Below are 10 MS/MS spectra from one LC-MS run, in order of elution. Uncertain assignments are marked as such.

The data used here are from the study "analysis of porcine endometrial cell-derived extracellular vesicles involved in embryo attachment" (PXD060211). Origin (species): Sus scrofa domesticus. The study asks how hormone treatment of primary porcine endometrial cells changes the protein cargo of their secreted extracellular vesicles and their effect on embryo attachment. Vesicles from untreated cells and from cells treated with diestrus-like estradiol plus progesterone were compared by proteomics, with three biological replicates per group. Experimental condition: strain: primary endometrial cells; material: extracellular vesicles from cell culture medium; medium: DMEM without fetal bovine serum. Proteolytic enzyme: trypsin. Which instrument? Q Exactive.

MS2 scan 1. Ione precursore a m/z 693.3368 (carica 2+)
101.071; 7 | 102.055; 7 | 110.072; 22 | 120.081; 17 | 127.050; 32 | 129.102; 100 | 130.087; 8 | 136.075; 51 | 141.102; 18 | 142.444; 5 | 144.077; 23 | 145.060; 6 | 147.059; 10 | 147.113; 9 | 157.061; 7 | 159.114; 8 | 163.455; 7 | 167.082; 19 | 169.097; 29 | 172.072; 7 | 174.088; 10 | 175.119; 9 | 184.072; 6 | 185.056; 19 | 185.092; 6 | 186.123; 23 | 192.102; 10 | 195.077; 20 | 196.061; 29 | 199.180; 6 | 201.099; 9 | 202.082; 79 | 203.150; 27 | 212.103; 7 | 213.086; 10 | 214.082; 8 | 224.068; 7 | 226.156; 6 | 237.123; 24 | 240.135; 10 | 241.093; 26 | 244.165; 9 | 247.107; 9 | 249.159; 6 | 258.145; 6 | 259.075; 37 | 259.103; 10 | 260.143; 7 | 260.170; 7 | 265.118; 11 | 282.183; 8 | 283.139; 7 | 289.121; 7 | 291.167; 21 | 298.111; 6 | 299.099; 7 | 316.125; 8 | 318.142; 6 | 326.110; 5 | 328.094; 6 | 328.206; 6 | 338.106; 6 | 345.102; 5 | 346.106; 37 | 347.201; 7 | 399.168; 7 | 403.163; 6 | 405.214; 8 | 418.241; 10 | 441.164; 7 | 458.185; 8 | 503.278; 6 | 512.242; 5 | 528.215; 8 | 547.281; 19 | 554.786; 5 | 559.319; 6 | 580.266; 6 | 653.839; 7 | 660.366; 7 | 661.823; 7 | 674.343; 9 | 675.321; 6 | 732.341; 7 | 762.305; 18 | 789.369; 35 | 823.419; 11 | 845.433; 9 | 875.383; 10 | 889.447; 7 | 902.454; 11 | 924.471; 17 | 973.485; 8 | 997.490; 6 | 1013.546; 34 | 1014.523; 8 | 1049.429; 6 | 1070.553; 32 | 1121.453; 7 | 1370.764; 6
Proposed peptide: NSNPALNDNLEKG 0.99
Chemical formula: C56H92N18O23 | Backbone bonds with an ion: 6 of 12 | From protein: Chloride intracellular channel protein (CLIC1, A0A0B8S0A2) | Residues: 120-132 | Organism: Sus scrofa | Neutral mass: 1384.659 Da | Peptide ends: one end was not made by the enzyme | Residues the ladder does not order: N1-S2, D8-G13
Peak annotations:
| m/z | ion |
|---|---|
| 102.055 | Imm-E |
| 174.088 | a2 |
| 184.072 | b2-H2O |
| 185.056 | b2-NH3 |
| 186.123 | y2-H2O |
| 202.082 | b2 |
| 298.111 | b3-H2O |
| 299.099 | b3-NH3 |
| 316.125 | b3 |
| 580.266 | b6-NH3 |
| 675.321 | y6 |
| 789.369 | y7 |
| 902.454 | y8 |
| 973.485 | y9 |
| 1070.553 | y10 |

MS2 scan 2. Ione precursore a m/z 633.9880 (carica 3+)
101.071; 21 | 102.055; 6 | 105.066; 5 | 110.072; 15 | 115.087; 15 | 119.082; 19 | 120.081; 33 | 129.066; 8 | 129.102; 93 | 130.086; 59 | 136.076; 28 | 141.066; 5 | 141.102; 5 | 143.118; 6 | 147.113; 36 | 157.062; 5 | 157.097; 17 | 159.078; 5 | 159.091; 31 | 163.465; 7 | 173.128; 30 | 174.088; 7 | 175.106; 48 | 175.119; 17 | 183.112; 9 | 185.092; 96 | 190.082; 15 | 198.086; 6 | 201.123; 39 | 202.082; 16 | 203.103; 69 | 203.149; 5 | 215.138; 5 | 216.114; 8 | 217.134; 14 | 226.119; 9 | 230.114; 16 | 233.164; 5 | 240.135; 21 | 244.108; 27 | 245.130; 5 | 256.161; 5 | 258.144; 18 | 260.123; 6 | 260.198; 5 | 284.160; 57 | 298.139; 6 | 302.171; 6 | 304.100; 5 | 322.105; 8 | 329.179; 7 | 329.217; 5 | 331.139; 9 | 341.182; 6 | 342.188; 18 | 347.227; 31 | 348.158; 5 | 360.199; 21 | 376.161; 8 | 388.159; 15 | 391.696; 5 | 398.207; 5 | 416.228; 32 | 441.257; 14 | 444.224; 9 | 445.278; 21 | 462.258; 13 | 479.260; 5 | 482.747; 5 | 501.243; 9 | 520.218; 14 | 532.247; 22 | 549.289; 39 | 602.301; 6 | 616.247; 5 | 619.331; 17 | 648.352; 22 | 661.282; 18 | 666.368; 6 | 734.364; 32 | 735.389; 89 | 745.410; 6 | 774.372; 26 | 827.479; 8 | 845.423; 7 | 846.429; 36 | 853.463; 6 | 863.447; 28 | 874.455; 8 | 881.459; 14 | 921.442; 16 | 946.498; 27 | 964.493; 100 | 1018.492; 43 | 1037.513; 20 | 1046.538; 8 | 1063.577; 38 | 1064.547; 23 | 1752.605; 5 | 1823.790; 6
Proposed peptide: ANRVPQSQPFLEGDNAR at M+1 0.99
Chemical formula: C80H127N27O27 | Backbone bonds with an ion: 9 of 16 | Neutral mass: 1898.942 Da (M+1 peak) | Residues the ladder does not order: A1-R3, P5-Q6, S7-Q8, L11-E12, G13-D14, N15-A16
Peak annotations:
| m/z | ion |
|---|---|
| 101.071 | Imm-Q |
| 102.055 | Imm-E |
| 120.081 | Imm-F |
| 175.119 | y1 |
| 342.188 | b3 |
| 360.199 | y3 |
| 441.257 | b4 |
| 501.243 | y9-NH3++ |
| 532.247 | y5 |
| 648.352 | b6-H2O |
| 666.368 | b6 |
| 735.389 | b7-H2O |
| 774.372 | y7 |
| 853.463 | a8 |
| 863.447 | b8-H2O |
| 881.459 | b8 |
| 921.442 | y8 |
| 1018.492 | y9 |

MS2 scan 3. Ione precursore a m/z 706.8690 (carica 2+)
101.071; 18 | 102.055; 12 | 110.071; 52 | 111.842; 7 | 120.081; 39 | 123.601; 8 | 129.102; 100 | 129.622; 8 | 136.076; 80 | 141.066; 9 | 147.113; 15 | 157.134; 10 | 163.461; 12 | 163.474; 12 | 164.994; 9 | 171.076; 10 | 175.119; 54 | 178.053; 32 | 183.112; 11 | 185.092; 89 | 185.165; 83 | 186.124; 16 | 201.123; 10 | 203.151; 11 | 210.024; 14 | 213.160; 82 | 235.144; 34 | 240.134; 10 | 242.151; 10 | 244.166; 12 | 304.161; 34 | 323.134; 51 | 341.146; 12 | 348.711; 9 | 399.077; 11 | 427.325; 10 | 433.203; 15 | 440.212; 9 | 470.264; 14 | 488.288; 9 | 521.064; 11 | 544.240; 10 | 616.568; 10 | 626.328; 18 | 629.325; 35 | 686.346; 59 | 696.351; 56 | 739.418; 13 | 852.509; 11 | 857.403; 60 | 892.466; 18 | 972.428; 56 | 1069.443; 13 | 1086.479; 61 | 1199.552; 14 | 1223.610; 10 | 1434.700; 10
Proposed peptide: LVINN[+0.9840]GNGPVEER at M+1 0.85
Chemical formula: C59H98N18O22 | Backbone bonds with an ion: 9 of 12 | Neutral mass: 1411.723 Da (M+1 peak) | Residues the ladder does not order: L1-V2, G6-N7, P9-V10
Peak annotations:
| m/z | ion |
|---|---|
| 102.055 | Imm-E |
| 175.119 | y1 |
| 185.165 | a2 |
| 213.160 | b2 |
| 304.161 | y2 |
| 433.203 | y3 |
| 629.325 | y5 |
| 686.346 | y6 |
| 857.403 | y8 |
| 972.428 | y9 |
| 1069.443 | y10-NH3 |
| 1086.479 | y10 |
| 1199.552 | y11 |

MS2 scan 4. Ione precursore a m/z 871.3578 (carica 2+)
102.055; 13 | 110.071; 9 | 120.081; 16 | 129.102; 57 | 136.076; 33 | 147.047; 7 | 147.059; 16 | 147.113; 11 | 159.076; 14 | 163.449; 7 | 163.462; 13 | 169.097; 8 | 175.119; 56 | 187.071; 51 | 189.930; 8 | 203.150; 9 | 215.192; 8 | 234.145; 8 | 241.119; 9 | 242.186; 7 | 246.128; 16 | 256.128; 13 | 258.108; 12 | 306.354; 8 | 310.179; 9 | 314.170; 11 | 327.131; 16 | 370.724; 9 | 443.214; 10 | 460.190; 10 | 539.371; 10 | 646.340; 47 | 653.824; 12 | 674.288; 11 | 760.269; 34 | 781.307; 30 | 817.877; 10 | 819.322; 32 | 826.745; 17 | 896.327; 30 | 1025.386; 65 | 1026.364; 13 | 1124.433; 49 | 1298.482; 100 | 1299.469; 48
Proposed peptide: GEASVC[+71.0371]VEDW[+31.9898]ESGDR 0.35
Neutral mass: 1740.701 Da
Peak annotations:
| m/z | ion |
|---|---|
| 102.055 | Imm-E |
| 159.076 | a2 |
| 175.119 | y1 |
| 187.071 | b2 |
| 258.108 | b3 |
| 327.131 | b4-H2O |
| 781.307 | y6 |
| 896.327 | y7 |
| 1025.386 | y8 |
| 1124.433 | y9 |
| 1298.482 | y10 |

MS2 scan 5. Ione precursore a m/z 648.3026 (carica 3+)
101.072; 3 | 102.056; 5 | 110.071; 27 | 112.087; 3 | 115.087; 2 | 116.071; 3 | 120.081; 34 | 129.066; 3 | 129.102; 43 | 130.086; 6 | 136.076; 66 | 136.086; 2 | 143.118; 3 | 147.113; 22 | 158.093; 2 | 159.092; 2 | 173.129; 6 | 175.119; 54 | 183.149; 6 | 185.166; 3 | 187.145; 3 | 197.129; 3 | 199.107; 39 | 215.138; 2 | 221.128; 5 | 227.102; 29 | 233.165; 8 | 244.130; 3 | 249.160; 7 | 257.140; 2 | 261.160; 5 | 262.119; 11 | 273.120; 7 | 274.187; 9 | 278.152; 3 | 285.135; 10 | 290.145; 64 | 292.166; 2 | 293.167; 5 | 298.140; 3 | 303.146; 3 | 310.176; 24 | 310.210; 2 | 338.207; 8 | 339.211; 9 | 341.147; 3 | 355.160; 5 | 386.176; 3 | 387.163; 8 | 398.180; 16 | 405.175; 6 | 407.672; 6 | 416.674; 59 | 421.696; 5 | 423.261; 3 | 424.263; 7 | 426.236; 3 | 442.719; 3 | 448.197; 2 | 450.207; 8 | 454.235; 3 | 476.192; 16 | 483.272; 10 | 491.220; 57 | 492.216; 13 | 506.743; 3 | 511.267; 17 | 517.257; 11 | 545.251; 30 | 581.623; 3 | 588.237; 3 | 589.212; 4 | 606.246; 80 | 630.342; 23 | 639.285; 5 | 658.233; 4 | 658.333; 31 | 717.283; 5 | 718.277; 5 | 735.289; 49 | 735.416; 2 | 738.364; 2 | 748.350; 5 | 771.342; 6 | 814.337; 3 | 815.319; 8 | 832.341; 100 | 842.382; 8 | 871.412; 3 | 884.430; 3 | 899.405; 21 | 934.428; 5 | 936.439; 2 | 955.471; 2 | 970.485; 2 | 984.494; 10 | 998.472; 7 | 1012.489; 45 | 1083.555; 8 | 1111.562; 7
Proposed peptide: IPYHFPEAGVPEN[+0.9840]SNDR 0.80; else IPYHFPEAGVPENSN[+0.9840]DR 0.20
Neutral mass: 1941.886 Da
Peak annotations (top candidate):
| m/z | ion |
|---|---|
| 101.072 | int. AG-CO |
| 102.056 | Imm-E |
| 110.071 | Imm-H |
| 112.087 | Imm-R-NH3 |
| 120.081 | Imm-F |
| 129.066 | int. AG |
| 136.076 | Imm-Y |
| 158.093 | y1-NH3 |
| 175.119 | y1 |
| 183.149 | a2 |
| 197.129 | int. VP |
| 199.107 | int. PE-CO |
| 227.102 | int. PE |
| 257.140 | int. HF-CO |
| 273.120 | y2-NH3 |
| 285.135 | int. HF |
| 290.145 | y2 |
| 298.140 | int. PEA |
| 355.160 | int. PEAG |
| 386.176 | y3-H2O |
| 387.163 | y3-NH3 |
| 398.180 | int. PYH |
| 407.672 | y7-H2O++ |
| 416.674 | y7++ |
| 442.719 | b7++ |
| 448.197 | int. YHF |
| 483.272 | a4 |
| 491.220 | y4 |
| 506.743 | b9++ |
| 511.267 | b4 |
| 545.251 | int. PYHF |
| 588.237 | y5-H2O |
| 606.246 | y5 |
| 630.342 | a5 |
| 658.233 | int. PEN[+0.9840]SND |
| 658.333 | b5 |
| 717.283 | y6-H2O |
| 735.289 | y6 |
| 771.342 | int. PYHFPE |
| 814.337 | y7-H2O |
| 815.319 | y7-NH3 |
| 832.341 | y7 |
| 884.430 | b7 |
| 955.471 | b8 |
| 984.494 | a9 |
| 1012.489 | b9 |
| 1083.555 | a10 |
| 1111.562 | b10 |

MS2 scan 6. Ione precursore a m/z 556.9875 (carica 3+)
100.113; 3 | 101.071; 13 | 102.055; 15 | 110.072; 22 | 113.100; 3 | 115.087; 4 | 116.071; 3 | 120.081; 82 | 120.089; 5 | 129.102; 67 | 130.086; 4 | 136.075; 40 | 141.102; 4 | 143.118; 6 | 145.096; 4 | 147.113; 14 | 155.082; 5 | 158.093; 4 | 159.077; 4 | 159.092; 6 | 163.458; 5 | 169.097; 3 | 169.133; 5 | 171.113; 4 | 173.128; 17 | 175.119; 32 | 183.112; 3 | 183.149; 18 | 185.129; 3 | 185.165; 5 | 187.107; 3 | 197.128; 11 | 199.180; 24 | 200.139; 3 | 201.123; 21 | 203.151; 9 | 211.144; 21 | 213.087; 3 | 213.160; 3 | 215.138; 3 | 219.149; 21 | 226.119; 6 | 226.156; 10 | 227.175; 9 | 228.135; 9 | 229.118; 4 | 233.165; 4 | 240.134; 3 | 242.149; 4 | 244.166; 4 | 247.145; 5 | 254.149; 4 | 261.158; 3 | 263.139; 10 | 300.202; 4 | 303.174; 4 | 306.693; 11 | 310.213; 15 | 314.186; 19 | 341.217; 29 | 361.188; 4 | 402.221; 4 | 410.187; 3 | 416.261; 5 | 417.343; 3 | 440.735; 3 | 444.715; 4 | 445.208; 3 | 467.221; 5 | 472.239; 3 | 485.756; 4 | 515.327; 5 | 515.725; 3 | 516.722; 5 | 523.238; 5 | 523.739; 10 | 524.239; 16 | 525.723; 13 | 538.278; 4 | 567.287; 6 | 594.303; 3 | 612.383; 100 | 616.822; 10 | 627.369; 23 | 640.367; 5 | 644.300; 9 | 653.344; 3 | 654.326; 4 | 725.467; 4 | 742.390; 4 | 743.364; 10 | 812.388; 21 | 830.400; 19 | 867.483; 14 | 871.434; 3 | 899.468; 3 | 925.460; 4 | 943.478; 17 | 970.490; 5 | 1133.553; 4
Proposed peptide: KGQSADGVSIIPVLQR at M+1 0.99
Chemical formula: C72H126N22O23 | Backbone bonds with an ion: 10 of 15 | From protein: ADP-sugar pyrophosphatase (NUDT5, A0A8D1MEB8) | Residues: 167-182 | Organism: Sus scrofa | Neutral mass: 1667.941 Da (M+1 peak) | Residues the ladder does not order: K1-Q3, S4-G7
Peak annotations:
| m/z | ion |
|---|---|
| 101.071 | Imm-Q |
| 158.093 | y1-NH3 |
| 169.097 | b2-NH3 |
| 175.119 | y1 |
| 303.174 | y2 |
| 306.693 | y5++ |
| 310.213 | int. IPV |
| 314.186 | b3 |
| 341.217 | int. VLQ |
| 416.261 | y3 |
| 472.239 | b10++ |
| 515.327 | y4 |
| 612.383 | y5 |
| 644.300 | b7 |
| 725.467 | y6 |
| 743.364 | b8 |
| 812.388 | b9-H2O |
| 830.400 | b9 |
| 925.460 | b10-H2O |
| 943.478 | b10 |

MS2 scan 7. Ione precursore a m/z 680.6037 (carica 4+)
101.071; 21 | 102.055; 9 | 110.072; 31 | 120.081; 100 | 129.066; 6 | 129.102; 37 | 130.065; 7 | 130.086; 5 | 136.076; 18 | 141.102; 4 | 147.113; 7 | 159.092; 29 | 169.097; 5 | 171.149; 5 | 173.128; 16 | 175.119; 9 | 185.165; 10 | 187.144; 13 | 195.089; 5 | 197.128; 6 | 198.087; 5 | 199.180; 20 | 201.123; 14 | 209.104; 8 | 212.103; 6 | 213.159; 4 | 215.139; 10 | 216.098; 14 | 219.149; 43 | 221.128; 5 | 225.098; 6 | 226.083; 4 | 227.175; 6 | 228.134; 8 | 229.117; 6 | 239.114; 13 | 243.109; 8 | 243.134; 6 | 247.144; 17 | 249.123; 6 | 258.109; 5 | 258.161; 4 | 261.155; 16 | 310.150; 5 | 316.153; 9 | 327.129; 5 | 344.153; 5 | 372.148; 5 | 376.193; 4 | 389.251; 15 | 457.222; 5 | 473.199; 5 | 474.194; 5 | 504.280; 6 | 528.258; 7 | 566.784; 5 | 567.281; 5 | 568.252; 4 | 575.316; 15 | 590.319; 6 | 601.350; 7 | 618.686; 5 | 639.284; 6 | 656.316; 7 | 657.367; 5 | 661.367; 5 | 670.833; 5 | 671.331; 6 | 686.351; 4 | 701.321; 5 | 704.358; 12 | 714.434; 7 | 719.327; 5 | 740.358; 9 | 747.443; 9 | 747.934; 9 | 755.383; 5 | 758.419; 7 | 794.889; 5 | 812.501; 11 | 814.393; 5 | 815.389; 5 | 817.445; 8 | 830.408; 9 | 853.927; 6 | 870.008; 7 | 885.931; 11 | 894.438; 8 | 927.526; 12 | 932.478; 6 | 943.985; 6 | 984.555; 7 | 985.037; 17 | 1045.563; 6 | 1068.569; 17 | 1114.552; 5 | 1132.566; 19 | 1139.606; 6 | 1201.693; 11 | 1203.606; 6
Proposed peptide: VFTNQELVQAFTHAPAM[+15.9949]LEADKGGK at M+1 0.85
Chemical formula: C120H188N32O38S | Backbone bonds with an ion: 16 of 24 | Neutral mass: 2718.386 Da (M+1 peak) | Residues the ladder does not order: V1-F2, T3-E6, F11-T12, P15-M17
Peak annotations:
| m/z | ion |
|---|---|
| 101.071 | Imm-Q |
| 102.055 | Imm-E |
| 110.072 | Imm-H |
| 120.081 | Imm-F |
| 129.102 | y1-H2O |
| 130.086 | y1-NH3 |
| 147.113 | y1 |
| 219.149 | a2 |
| 247.144 | b2 |
| 261.155 | y3 |
| 310.150 | int. THA |
| 372.148 | int. NQE |
| 389.251 | y4 |
| 457.222 | int. AFTH |
| 473.199 | int. TNQE |
| 504.280 | y5 |
| 566.784 | y11++ |
| 567.281 | y11++ 13C |
| 575.316 | y6 |
| 670.833 | y13++ |
| 671.331 | y13++ 13C |
| 686.351 | y7-H2O |
| 701.321 | b6-H2O |
| 704.358 | y7 |
| 719.327 | b6 |
| 794.889 | y15++ |
| 815.389 | b7-NH3 |
| 817.445 | y8 |
| 830.408 | y16++ |
| 885.931 | y17-NH3++ |
| 894.438 | y17++ |
| 943.985 | y18++ |
| 1068.569 | y11-CH4SO |
| 1114.552 | y11-H2O |
| 1132.566 | y11 |
| 1139.606 | y12-CH4SO |
| 1203.606 | y12 |

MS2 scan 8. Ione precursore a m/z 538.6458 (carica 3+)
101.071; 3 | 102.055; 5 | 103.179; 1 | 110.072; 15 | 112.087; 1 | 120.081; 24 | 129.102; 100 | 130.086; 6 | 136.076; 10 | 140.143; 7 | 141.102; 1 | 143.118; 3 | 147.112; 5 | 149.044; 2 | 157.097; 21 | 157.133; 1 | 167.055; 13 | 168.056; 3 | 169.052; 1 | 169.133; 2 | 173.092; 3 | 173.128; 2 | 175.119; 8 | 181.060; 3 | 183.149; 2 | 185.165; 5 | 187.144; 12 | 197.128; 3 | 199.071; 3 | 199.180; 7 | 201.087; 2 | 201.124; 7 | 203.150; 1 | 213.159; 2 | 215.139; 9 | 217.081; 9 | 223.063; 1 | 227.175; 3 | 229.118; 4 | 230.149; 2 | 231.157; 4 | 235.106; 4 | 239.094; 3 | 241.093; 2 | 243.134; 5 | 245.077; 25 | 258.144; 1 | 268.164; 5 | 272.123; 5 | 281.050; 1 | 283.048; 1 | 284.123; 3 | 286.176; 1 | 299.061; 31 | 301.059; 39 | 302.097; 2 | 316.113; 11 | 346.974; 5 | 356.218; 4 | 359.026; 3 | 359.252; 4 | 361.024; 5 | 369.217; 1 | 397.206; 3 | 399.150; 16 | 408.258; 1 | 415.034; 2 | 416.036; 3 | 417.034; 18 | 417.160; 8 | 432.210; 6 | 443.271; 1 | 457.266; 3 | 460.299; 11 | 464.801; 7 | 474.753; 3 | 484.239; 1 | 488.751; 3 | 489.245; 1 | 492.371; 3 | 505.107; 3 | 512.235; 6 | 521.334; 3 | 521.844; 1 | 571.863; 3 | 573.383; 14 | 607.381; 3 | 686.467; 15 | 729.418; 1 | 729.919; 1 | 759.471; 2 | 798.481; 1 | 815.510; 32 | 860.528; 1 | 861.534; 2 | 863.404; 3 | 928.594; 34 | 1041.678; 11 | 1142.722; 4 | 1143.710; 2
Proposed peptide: no reliable match
Neutral mass: 1612.916 Da

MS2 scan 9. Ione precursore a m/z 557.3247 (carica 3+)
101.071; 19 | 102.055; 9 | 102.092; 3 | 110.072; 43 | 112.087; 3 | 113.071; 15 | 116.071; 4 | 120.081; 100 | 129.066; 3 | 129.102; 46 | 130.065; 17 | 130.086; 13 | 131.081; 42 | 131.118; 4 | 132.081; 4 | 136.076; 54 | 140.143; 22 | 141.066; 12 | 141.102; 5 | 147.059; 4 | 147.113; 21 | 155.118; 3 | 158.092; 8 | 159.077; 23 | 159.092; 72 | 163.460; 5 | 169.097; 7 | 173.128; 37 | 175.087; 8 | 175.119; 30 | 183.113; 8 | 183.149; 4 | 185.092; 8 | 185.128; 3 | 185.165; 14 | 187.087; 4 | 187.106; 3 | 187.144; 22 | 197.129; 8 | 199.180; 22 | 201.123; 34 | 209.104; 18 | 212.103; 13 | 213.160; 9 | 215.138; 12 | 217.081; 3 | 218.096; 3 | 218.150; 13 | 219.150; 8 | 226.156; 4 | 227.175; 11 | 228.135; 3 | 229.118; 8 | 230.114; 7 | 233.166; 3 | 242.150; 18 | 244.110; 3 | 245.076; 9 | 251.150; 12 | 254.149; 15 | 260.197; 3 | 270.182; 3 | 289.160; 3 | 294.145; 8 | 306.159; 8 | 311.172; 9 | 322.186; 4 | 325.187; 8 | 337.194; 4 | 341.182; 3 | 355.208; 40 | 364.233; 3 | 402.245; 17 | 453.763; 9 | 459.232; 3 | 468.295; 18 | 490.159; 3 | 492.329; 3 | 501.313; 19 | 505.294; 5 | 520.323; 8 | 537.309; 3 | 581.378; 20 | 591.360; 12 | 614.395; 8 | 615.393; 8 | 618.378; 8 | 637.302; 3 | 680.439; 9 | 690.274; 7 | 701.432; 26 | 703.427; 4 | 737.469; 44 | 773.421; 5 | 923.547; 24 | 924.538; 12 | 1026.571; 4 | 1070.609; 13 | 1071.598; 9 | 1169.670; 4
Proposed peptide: GTIQTVFWGVLLHAK 0.90
Chemical formula: C80H124N20O19 | Backbone bonds with an ion: 11 of 14 | Neutral mass: 1668.952 Da | Peptide ends: one end was not made by the enzyme | Residues the ladder does not order: G1-T2, I3-T5
Peak annotations:
| m/z | ion |
|---|---|
| 101.071 | Imm-Q |
| 110.072 | Imm-H |
| 120.081 | Imm-F |
| 129.102 | y1-H2O |
| 130.086 | y1-NH3 |
| 131.081 | a2 |
| 141.066 | b2-H2O |
| 147.113 | y1 |
| 159.077 | b2 |
| 159.092 | Imm-W |
| 185.165 | int. VL-CO |
| 187.144 | int. TI-CO |
| 197.129 | int. TI-H2O |
| 199.180 | int. LL-CO |
| 201.123 | y2-NH3 |
| 209.104 | int. HA |
| 212.103 | int. QT-H2O |
| 213.160 | int. VL |
| 215.138 | int. TI |
| 218.150 | y2 |
| 227.175 | int. LL |
| 230.114 | int. QT |
| 242.150 | int. IQ |
| 244.110 | int. WG |
| 251.150 | int. LH |
| 254.149 | b3-H2O |
| 270.182 | int. GVL |
| 322.186 | int. LHA |
| 355.208 | y3 |
| 364.233 | int. LLH |
| 453.763 | y8-NH3++ |
| 468.295 | y4 |
| 581.378 | y5 |
| 680.439 | y6 |
| 737.469 | y7 |
| 923.547 | y8 |
| 1070.609 | y9 |
| 1169.670 | y10 |

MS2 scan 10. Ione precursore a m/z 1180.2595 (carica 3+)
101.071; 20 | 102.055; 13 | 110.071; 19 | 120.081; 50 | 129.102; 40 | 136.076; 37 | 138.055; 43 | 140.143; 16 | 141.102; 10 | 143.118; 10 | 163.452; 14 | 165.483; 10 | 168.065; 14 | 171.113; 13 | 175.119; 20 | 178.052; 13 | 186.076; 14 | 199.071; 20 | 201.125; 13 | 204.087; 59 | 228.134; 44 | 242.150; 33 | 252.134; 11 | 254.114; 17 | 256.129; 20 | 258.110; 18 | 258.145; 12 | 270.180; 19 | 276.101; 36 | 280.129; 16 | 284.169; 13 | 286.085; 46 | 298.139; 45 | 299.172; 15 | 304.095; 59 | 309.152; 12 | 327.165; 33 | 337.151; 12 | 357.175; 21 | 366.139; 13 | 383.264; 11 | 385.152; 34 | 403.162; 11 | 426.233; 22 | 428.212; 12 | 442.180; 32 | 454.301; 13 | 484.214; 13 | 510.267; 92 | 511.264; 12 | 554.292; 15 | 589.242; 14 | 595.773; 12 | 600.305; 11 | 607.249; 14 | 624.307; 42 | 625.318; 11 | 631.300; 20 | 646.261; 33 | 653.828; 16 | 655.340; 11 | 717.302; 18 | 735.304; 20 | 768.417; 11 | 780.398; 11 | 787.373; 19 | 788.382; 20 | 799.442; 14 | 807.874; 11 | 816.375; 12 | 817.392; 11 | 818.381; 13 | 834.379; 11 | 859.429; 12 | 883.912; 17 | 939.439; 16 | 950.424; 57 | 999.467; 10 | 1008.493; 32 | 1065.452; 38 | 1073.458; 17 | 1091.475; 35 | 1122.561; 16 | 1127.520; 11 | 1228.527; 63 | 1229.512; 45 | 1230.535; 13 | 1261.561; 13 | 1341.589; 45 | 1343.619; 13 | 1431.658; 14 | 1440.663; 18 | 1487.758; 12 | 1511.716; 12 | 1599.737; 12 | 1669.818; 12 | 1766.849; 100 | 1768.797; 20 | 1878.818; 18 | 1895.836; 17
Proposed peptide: EC[+71.0371]VGFGAVQEVAIGLVQPASAVLYDYYNPEHK at M+1 0.90
Neutral mass: 3537.757 Da (M+1 peak)
Peak annotations:
| m/z | ion |
|---|---|
| 101.071 | Imm-Q |
| 102.055 | a1 |
| 110.071 | Imm-H |
| 120.081 | Imm-F |
| 129.102 | y1-H2O |
| 136.076 | Imm-Y |
| 143.118 | int. AV-CO |
| 171.113 | int. AV |
| 228.134 | int. VQ |
| 242.150 | int. AIG |
| 256.129 | int. PAS |
| 258.145 | int. SAV |
| 270.180 | int. GLV |
| 276.101 | a2 |
| 284.169 | y2 |
| 286.085 | b2-H2O |
| 299.172 | int. AVQ |
| 304.095 | b2 |
| 327.165 | int. PASA |
| 357.175 | int. VQE |
| 383.264 | int. IGLV |
| 385.152 | b3-H2O |
| 403.162 | b3 |
| 426.233 | int. PASAV |
| 428.212 | int. AVQE |
| 442.180 | b4-H2O |
| 510.267 | y4 |
| 589.242 | b5-H2O |
| 607.249 | b5 |
| 624.307 | y5 |
| 646.261 | b6-H2O |
| 717.302 | b7-H2O |
| 735.304 | b7 |
| 787.373 | y6 |
| 788.382 | y6 13C |
| 816.375 | b8-H2O |
| 834.379 | b8 |
| 883.912 | y15++ |
| 939.439 | y16-NH3++ |
| 950.424 | y7 |
| 1065.452 | y8 |
| 1073.458 | b10-H2O |
| 1091.475 | b10 |
| 1228.527 | y9 |
| 1261.561 | b12 |
| 1341.589 | y10 |
| 1431.658 | b14 |
| 1440.663 | y11 |
| 1511.716 | y12 |
| 1669.818 | y14 |
| 1766.849 | y15 |